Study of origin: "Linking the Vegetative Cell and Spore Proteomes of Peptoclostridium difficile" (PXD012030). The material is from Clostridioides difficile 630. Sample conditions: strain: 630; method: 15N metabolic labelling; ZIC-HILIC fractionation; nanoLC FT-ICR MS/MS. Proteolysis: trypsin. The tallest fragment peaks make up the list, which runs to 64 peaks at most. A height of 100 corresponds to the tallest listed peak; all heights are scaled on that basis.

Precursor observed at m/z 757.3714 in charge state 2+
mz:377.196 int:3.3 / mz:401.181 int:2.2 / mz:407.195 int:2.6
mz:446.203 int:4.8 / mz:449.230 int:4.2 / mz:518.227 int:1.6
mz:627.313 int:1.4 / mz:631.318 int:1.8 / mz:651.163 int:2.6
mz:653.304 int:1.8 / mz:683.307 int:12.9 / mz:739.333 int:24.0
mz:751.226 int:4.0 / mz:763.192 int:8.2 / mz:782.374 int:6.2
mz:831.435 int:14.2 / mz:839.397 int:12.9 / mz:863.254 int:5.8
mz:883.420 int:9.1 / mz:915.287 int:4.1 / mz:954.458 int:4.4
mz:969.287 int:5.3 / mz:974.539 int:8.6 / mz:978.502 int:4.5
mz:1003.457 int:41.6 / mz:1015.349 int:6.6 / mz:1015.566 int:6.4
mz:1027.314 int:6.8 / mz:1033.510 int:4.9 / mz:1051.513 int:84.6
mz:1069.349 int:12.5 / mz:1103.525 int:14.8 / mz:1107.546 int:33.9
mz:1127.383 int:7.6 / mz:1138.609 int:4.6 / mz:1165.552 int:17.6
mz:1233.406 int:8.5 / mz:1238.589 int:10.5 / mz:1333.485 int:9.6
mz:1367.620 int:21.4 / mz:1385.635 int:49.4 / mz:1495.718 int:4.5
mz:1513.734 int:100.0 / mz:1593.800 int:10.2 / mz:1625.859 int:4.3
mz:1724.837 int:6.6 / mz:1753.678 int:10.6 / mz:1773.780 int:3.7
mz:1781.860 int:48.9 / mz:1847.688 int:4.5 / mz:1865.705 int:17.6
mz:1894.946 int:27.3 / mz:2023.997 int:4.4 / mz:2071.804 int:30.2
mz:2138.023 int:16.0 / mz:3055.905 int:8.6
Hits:
- KGYNPATVFEMEK: 0.99
Modifications: none; Formula: C68H104N16O21S; Explained intensity: 49%; Backbone bonds with an ion: 11 of 12; From protein: 4Fe-4S ferredoxin, iron-sulfur binding domain protein, delta subunit (CD630_01150, Q18CK1); Location: 38-50; Protein's organism: Clostridioides difficile; Stretches of unproven order: G2-Y3
Peak annotations:
mz:377.196 int:3.3 = unassigned / mz:401.181 int:2.2 = unassigned / mz:407.195 int:2.6 = y3
mz:446.203 int:4.8 = b4-NH3 / mz:449.230 int:4.2 = unassigned / mz:518.227 int:1.6 = y4-H2O
mz:627.313 int:1.4 = unassigned / mz:631.318 int:1.8 = b6 / mz:651.163 int:2.6 = unassigned
mz:653.304 int:1.8 = unassigned / mz:683.307 int:12.9 = y5 / mz:739.333 int:24.0 = unassigned
mz:751.226 int:4.0 = unassigned / mz:763.192 int:8.2 = unassigned / mz:782.374 int:6.2 = y6
mz:831.435 int:14.2 = b8 / mz:839.397 int:12.9 = unassigned / mz:863.254 int:5.8 = unassigned
mz:883.420 int:9.1 = y7 / mz:915.287 int:4.1 = unassigned / mz:954.458 int:4.4 = y8
mz:969.287 int:5.3 = unassigned / mz:974.539 int:8.6 = unassigned / mz:978.502 int:4.5 = b9
mz:1003.457 int:41.6 = unassigned / mz:1015.349 int:6.6 = unassigned / mz:1015.566 int:6.4 = unassigned
mz:1027.314 int:6.8 = unassigned / mz:1033.510 int:4.9 = y9-H2O / mz:1051.513 int:84.6 = y9
mz:1069.349 int:12.5 = unassigned / mz:1103.525 int:14.8 = unassigned / mz:1107.546 int:33.9 = b10
mz:1127.383 int:7.6 = unassigned / mz:1138.609 int:4.6 = unassigned / mz:1165.552 int:17.6 = y10
mz:1233.406 int:8.5 = unassigned / mz:1238.589 int:10.5 = b11 / mz:1333.485 int:9.6 = unassigned
mz:1367.620 int:21.4 = b12 / mz:1385.635 int:49.4 = y12 / mz:1495.718 int:4.5 = unassigned
mz:1513.734 int:100.0 = prec / mz:1593.800 int:10.2 = unassigned / mz:1625.859 int:4.3 = unassigned
mz:1724.837 int:6.6 = unassigned / mz:1753.678 int:10.6 = unassigned / mz:1773.780 int:3.7 = unassigned
mz:1781.860 int:48.9 = unassigned / mz:1847.688 int:4.5 = unassigned / mz:1865.705 int:17.6 = unassigned
mz:1894.946 int:27.3 = unassigned / mz:2023.997 int:4.4 = unassigned / mz:2071.804 int:30.2 = unassigned
mz:2138.023 int:16.0 = unassigned / mz:3055.905 int:8.6 = unassigned